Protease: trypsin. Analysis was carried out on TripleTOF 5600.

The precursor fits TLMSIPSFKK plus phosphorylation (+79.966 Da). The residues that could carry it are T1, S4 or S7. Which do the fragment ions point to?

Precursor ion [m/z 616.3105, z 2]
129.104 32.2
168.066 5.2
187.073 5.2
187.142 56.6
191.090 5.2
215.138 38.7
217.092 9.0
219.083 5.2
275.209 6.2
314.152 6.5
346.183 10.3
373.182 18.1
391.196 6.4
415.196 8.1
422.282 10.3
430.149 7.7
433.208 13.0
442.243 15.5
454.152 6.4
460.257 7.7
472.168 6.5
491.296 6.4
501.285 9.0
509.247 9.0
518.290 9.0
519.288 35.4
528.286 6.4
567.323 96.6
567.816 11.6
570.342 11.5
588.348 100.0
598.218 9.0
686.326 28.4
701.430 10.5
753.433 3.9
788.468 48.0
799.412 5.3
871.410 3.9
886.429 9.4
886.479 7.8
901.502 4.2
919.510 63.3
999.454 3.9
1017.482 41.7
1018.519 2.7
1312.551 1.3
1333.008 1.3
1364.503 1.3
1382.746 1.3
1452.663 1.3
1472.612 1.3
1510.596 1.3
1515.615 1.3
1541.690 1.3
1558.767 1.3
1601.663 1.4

Modification site S7, peptide TLMSIPS[Phospho]FKK. Ion(s) b4 at 433.208, y5 at 686.326 and y6 at 799.412: match for S7, no match for S4. The ion evidence from b2 at 215.138, y5 at 686.326 and y8 at 1017.482 matches a modified S7 and not a modification on T1.

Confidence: firm, 99%
Labelled peaks: 129.104 (y1-H2O), 187.142 (a2), 215.138 (b2), 275.209 (y2), 346.183 (b3), 415.196 (b4-H2O), 422.282 (y3), 433.208 (b4), 460.257 (y8-H3PO4^2), 491.296 (y4-H3PO4), 509.247 (y8^2), 528.286 (b5-H2O), 567.323 (parent-H3PO4^2), 588.348 (y5-H3PO4), 686.326 (y5), 701.430 (y6-H3PO4), 788.468 (y7-H3PO4), 799.412 (y6), 886.429 (y7), 919.510 (y8-H3PO4), 999.454 (y8-H2O), 1017.482 (y8)